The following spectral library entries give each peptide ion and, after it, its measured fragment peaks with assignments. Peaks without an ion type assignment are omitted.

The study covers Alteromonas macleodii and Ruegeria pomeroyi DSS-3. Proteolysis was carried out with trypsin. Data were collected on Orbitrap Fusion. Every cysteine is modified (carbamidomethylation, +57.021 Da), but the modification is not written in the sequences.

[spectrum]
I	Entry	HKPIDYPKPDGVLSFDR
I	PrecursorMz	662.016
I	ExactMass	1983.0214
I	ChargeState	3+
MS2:
175.12 | 78.2 <y1> / 248.15 | 40.1 <b2-H2O> / 266.16 | 57.3 <b2> /
270.11 | 12.4 <internal-PDG> / 326.17 | 70.9 <internal-PID> / 489.23 | 27.9 <internal-PIDY> /
503.25 | 11.5 <y9++> / 524.25 | 13.8 <y4> / 697.36 | 26.3 <y12++> /
754.39 | 14.7 <b6> / 793.42 | 44.4 <y7> / 859.94 | 76.3 <y15++> /
908.45 | 12.9 <y8> / 1005.50 | 100.0 <y9> / 1230.65 | 49.0 <y11>
How sure: secure, 99%

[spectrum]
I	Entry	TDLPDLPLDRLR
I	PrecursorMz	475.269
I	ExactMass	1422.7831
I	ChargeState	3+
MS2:
158.09 | 5.9 <y1-NH3> / 175.12 | 42.2 <y1> / 189.09 | 16.7 <a2> /
217.08 | 37.1 <b2> / 222.66 | 5.6 <y3++> / 271.18 | 5.1 <y2-NH3> /
288.20 | 16.5 <y2> / 326.17 | 12.1 <internal-DLP> / 365.55 | 10.9 <y9+++> /
376.72 | 7.7 <y6-NH3++> / 385.24 | 22.2 <y6++> / 441.78 | 100.0 <y7++> /
444.30 | 8.7 <y3> / 499.29 | 17.8 <y8++> / 547.82 | 53.5 <y9++> /
595.36 | 3.4 <y10-H2O++> / 604.36 | 14.0 <y10++> / 661.87 | 5.2 <y11++> /
751.45 | 3.7 <y6-H2O> / 752.44 | 12.4 <y6-NH3> / 769.47 | 5.9 <y6>
How sure: secure, 99%

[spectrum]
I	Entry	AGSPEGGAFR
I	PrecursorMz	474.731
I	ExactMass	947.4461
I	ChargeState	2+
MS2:
158.09 | 4.9 <y1-NH3> / 175.12 | 19.1 <y1> / 216.10 | 9.8 <b3> /
295.14 | 26.5 <b4-H2O> / 305.16 | 6.0 <y2-NH3> / 322.19 | 5.5 <y2> /
358.18 | 6.4 <y7-H2O++> / 367.18 | 78.8 <y7++> / 401.70 | 13.2 <y8-H2O++> /
430.21 | 3.7 <y9-H2O++> / 450.24 | 12.7 <y4> / 507.27 | 100.0 <y5> /
618.30 | 10.6 <y6-H2O> / 636.31 | 70.8 <y6> / 733.36 | 49.3 <y7> /
820.39 | 4.3 <y8> / 877.41 | 4.5 <y9>
How sure: secure, 99%

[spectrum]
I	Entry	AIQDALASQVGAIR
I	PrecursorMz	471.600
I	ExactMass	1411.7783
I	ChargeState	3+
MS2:
157.13 | 41.6 <a2> / 158.09 | 6.6 <y1-NH3> / 159.08 | 4.0 <internal-AS> /
175.12 | 31.6 <y1> / 185.13 | 16.4 <b2> / 187.07 | 4.9 <internal-DA> /
198.09 | 5.4 <internal-SQ-H2O> / 216.10 | 10.5 <internal-SQ> / 228.13 | 5.1 <internal-QV> /
242.15 | 6.4 <internal-IQ> / 244.09 | 12.3 <internal-QD> / 256.17 | 3.3 <internal-ALA> /
269.12 | 3.3 <internal-ASQ-H2O> / 271.18 | 9.1 <y2-NH3> / 287.14 | 3.4 <internal-ASQ> /
288.20 | 8.2 <y2> / 300.15 | 9.6 <internal-DAL> / 313.19 | 7.1 <b3> /
315.13 | 14.6 <internal-QDA> / 359.24 | 6.3 <y3> / 371.19 | 9.6 <internal-DALA> /
399.23 | 7.4 <y4-NH3> / 410.20 | 3.2 <b4-H2O> / 411.19 | 6.1 <b4-NH3> /
416.26 | 100.0 <y4> / 428.21 | 8.7 <b4> / 481.24 | 3.8 <b5-H2O> /
482.23 | 5.3 <b5-NH3> / 499.25 | 17.3 <b5> / 515.33 | 48.4 <y5> /
605.83 | 3.4 <y12-H2O++> / 612.34 | 7.7 <b6> / 626.36 | 10.4 <y6-NH3> /
643.39 | 9.2 <y6> / 683.37 | 5.2 <b7> / 713.40 | 3.7 <y7-NH3> /
730.42 | 16.9 <y7> / 783.45 | 3.3 <y8-H2O> / 801.46 | 13.6 <y8>
How sure: secure, 99%

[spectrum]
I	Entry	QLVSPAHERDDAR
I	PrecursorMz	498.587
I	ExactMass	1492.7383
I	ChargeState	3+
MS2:
158.09 | 2.1 <y1-NH3> / 159.11 | 5.8 <internal-VS-CO> / 169.10 | 2.4 <internal-PA> /
175.12 | 13.0 <y1> / 187.11 | 8.4 <internal-VS> / 209.10 | 2.1 <internal-AH> /
214.16 | 18.5 <a2> / 224.14 | 21.9 <b2-H2O> / 225.12 | 5.3 <b2-NH3> /
229.13 | 5.1 <y2-NH3> / 242.15 | 5.0 <b2> / 246.16 | 100.0 <y2> /
323.21 | 2.3 <b3-H2O> / 361.18 | 9.4 <y3> / 385.18 | 21.3 <y10+++> /
441.20 | 2.9 <y7-NH3++> / 449.71 | 8.7 <y7++> / 485.23 | 9.3 <y8++> /
492.59 | 23.6 <parent-H2O+++> / 525.24 | 2.9 <y9-NH3++> / 533.76 | 34.5 <y9++> /
568.76 | 6.2 <y10-NH3++> / 577.27 | 44.9 <y10++> / 615.79 | 7.0 <b11-H2O++> /
617.79 | 2.4 <y11-H2O++> / 626.80 | 40.6 <y11++> / 683.35 | 2.7 <y12++> /
683.85 | 2.7 <y12++ 13C>
How sure: secure, 99%